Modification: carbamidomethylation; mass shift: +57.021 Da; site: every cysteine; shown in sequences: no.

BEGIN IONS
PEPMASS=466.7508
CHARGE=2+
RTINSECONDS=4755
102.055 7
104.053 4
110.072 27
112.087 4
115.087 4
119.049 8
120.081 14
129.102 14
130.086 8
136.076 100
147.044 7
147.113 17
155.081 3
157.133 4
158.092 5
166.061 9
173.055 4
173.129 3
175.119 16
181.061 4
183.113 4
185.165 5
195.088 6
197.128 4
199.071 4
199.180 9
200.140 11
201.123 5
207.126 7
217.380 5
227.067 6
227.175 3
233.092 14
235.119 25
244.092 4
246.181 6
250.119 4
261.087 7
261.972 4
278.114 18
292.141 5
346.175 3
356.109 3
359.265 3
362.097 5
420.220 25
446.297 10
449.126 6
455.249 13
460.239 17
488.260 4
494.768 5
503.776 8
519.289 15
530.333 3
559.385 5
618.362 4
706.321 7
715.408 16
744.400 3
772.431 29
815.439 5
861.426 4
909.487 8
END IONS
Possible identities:
#1 EDELSLVK [90%]
PTMs: none | Formula: C40H69N9O16 | Error: +0.9 ppm | Intensity explained: 13% | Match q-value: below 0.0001 | Protein: Cytoplasmic protein NCK2 (NCK2, O43639) | Precursor neutral mass: 931.487 Da | Stretches of unproven order: E1-E3
Ion assignments:
  102.055 a1
  129.102 y1-H2O
  130.086 y1-NH3
  147.113 y1
  227.067 b2-H2O
  246.181 y2
  356.109 b3-H2O
  359.265 y3
  446.297 y4
  559.385 y5
Looks chimeric with: YNIPHGPVVGSTR, charge 3, m/z 466.25; its peaks: y1 175.119, b2 278.114, y4 420.220, y5 519.289, y7 715.408, y8 772.431, y9 909.487

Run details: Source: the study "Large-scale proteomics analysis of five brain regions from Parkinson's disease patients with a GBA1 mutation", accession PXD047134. Organism: Homo sapiens. The peptides come from proteins digested with trypsin. Run on Q Exactive HF, fragmented with HCD.